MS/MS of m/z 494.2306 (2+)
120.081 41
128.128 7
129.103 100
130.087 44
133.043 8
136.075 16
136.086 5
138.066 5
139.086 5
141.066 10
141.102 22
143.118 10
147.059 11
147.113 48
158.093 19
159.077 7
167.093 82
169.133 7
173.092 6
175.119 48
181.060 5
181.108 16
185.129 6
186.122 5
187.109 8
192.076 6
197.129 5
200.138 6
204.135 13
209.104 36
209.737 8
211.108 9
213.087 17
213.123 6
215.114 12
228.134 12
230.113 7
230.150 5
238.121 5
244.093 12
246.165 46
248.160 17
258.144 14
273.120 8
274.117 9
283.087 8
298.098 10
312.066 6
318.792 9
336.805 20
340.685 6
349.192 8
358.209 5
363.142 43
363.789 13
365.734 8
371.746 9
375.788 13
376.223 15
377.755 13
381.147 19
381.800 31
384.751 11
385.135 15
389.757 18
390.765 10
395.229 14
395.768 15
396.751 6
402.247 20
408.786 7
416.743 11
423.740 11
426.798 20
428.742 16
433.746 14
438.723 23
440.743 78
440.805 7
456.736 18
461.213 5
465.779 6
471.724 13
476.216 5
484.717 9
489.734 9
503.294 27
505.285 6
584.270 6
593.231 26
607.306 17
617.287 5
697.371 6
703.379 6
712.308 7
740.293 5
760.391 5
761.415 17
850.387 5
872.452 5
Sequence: HAD(cam)PDFTK (0.90)
Mods: carbamidomethylation on D3 | Monoisotopic mass: 986.4458 Da | Precursor error: +0.9 ppm | Matched intensity: 30% | Bonds covered: 6 of 7 | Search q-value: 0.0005 | Precursor neutral mass: 986.447 Da | Residues the ladder does not order: P4-D5
Fragment annotation:
| m/z | ion |
|---|---|
| 147.113 | y1 |
| 248.160 | y2 |
| 395.229 | y3 |
| 607.306 | y5 |
| 850.387 | y7 |
| 209.104 | b2 |
| 381.147 | b3 |
| 593.231 | b5 |
| 740.293 | b6 |
| 129.103 | y1-H2O |
| 130.087 | y1-NH3 |
| 230.150 | y2-H2O |
| 363.142 | b3-H2O |
| 181.108 | a2 |
| 712.308 | a6 |
| 385.135 | int. D(cam)PD |
| 120.081 | imm(F) |

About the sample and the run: Protease for the digest: trypsin. Spectra were recorded on Q Exactive HF using HCD fragmentation.